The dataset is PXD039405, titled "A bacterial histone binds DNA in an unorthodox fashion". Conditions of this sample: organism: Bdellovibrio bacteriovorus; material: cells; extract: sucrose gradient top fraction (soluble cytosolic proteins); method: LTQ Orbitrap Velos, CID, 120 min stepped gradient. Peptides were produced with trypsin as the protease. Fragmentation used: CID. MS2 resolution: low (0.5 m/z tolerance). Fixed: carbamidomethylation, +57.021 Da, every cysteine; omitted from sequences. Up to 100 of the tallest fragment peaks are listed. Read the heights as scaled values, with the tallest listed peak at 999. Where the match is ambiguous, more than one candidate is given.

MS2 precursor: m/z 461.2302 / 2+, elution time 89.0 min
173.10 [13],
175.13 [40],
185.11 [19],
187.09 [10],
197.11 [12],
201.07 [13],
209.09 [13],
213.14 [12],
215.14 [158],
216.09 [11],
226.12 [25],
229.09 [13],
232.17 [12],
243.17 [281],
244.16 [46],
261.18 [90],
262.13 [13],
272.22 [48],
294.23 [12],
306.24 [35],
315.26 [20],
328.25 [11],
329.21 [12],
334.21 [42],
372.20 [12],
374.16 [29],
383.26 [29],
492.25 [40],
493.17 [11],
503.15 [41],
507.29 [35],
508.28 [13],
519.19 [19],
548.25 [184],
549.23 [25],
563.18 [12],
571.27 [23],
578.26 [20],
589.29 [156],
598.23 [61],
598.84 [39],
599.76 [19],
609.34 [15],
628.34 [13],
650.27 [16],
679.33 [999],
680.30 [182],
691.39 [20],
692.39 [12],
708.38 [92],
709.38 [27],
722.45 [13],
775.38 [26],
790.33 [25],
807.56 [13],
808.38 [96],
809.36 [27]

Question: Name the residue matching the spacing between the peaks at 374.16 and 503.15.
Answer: The gap equals 128.99 and corresponds to glutamate (E), which has a residue mass of 129.04.

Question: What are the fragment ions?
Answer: y1 (175.13), a2 (215.14), b2-NH3 (226.12), b2 (243.17), y2 (272.22), b3 (374.16), b4 (503.15), y4 (548.25), y4 isotope (549.23), y5 (679.33), y5 isotope (680.30), y6-H2O (790.33), y6 (808.38), y6 isotope (809.36)

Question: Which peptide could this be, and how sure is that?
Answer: IEMEFPR
Match confidence: 99%